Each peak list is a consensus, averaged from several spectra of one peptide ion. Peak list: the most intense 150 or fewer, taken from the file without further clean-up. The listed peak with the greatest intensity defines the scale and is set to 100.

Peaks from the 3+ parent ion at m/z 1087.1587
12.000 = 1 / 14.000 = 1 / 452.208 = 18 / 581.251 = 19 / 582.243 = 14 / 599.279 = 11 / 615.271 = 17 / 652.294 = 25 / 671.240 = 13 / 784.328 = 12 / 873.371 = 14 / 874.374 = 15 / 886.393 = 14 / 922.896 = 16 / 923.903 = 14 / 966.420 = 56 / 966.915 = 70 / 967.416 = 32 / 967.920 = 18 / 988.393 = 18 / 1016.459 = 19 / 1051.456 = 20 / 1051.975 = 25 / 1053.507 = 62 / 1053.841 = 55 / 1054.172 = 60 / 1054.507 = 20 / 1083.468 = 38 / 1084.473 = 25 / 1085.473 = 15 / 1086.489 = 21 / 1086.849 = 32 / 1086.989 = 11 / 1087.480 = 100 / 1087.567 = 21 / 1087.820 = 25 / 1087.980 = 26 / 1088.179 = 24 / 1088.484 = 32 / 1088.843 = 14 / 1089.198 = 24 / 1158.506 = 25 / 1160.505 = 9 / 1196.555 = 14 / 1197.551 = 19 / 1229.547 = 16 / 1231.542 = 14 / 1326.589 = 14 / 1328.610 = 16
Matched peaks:
| m/z | ion |
|---|---|
| 452.21 | y(4) |
| 581.25 | y(5) +E |
| 652.29 | y(6) +A |
| 1083.47 | y(10) |
| 1196.56 | y(11) +I |
| 922.90 | y(17)²⁺ |
| 966.42 | y(18)²⁺ +S |
| 1051.46 | y(20)²⁺ +AV |
| 873.37 | b(8) |
| 988.39 | b(9) +D |
| 1158.51 | b(11) +VA |
| 1229.55 | b(12) +A |
| 1328.61 | b(13) +V |
| 671.24 | b(6)-H2O |
| 784.33 | b(7)-H2O |
| 874.37 | b(8) M+1 |
| 966.92 | y(18)²⁺ M+1 |
| 967.42 | y(18)²⁺ M+2 |
| 967.92 | y(18)²⁺ M+3 |
| 1051.98 | y(20)²⁺ M+1 |
| 1084.47 | y(10) M+1 |
| 1085.47 | y(10) M+2 |
| 1197.55 | y(11) M+1 |
Putative IDs:
* EVEDSELADVAAVSAGNNYEIGNM(ox)IAEAM(ox)SK - probable
Monoisotopic mass: 3258.4544 Da; Intensity explained: 45%; Bonds covered: 11 of 30; Order taken from the database: E1-A8, V10-A11, A15-E20, G22-I25, A28-K31

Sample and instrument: The sample analysed here came from Zea mays. For these spectra the fragmentation method was CID.